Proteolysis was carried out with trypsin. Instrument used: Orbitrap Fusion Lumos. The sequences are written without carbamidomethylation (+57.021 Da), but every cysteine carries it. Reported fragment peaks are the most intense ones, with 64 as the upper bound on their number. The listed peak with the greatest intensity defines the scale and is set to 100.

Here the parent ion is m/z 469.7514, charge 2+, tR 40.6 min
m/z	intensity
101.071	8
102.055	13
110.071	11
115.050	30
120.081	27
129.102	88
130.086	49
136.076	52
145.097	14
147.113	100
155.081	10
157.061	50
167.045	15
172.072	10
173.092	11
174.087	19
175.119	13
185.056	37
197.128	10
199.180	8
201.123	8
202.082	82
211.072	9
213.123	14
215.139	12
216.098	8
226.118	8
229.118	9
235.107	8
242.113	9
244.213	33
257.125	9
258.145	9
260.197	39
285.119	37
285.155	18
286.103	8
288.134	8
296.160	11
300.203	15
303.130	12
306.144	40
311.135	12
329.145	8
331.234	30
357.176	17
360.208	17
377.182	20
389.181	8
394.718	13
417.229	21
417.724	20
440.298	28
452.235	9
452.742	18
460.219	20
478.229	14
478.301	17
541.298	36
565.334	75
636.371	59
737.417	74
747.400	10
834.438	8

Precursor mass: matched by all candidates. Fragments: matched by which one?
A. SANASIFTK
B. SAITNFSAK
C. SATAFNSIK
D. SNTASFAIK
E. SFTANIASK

Answer: D
b and y ions matched: 1 for A, 1 for B, 3 for C, 9 for D and 2 for E.

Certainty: 99%
Interpreted peaks: {"120.081": "imm(F)", "129.102": "y1-H2O", "130.086": "y1-NH3", "145.097": "int TA-CO", "147.113": "y1", "155.081": "int TA-H2O", "173.092": "int TA", "174.087": "a2", "185.056": "b2-NH3", "202.082": "b2", "216.098": "int NT", "235.107": "int SF", "260.197": "y2", "285.119": "b3-H2O", "286.103": "b3-NH3", "288.134": "int ASF-H2O", "303.130": "b3", "306.144": "int ASF", "331.234": "y3", "360.208": "y7-H2O++", "377.182": "int ASFA", "417.229": "y8-H2O++", "417.724": "y8-NH3++", "478.301": "y4", "565.334": "y5", "636.371": "y6", "737.417": "y7", "834.438": "y8-NH3"}